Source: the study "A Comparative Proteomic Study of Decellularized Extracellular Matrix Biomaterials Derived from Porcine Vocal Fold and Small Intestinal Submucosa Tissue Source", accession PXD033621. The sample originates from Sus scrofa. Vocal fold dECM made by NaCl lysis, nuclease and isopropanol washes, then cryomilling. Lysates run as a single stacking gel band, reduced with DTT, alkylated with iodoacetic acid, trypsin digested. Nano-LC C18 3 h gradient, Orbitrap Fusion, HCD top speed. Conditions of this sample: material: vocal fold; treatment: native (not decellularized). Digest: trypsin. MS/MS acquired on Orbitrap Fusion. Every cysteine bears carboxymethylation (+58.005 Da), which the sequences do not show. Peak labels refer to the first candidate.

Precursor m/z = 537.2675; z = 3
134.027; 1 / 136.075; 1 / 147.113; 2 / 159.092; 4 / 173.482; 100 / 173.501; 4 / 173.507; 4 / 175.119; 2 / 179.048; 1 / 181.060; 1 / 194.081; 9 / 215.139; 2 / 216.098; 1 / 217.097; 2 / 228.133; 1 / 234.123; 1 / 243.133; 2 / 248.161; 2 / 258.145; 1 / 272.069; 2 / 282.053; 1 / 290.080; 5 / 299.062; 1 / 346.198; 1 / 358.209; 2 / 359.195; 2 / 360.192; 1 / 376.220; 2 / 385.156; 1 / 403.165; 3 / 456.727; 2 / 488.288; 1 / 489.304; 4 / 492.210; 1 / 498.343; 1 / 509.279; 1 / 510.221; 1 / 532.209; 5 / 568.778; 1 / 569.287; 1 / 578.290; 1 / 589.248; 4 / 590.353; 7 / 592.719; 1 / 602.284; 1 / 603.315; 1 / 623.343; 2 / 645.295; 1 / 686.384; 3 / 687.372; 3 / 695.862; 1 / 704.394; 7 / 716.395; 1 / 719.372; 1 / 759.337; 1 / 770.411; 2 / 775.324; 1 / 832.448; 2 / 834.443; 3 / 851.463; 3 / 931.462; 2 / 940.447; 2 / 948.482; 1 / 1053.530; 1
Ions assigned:
  147.113 y1
  248.161 y2
  376.220 y3
  489.304 y4
  590.353 y5
  704.394 y6
  851.463 y7
  290.080 b2
  403.165 b3
  532.209 b4
  645.295 b5
  759.337 b6
  358.209 y3-H2O
  359.195 y3-NH3
  686.384 y6-H2O
  687.372 y6-NH3
  834.443 y7-NH3
  948.482 y8-NH3
  272.069 b2-H2O
  385.156 b3-H2O
  134.027 a1
Matches:
1) CQLEINFNTLQTK [0.99]
Chemical formula: C69H112N18O24S
Monoisotopic mass: 1608.7818 Da
Error: -0.7 ppm
Matched intensity: 25%
Bonds covered: 11 of 12
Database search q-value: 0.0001
Order not fixed by the main ion series: C1-Q2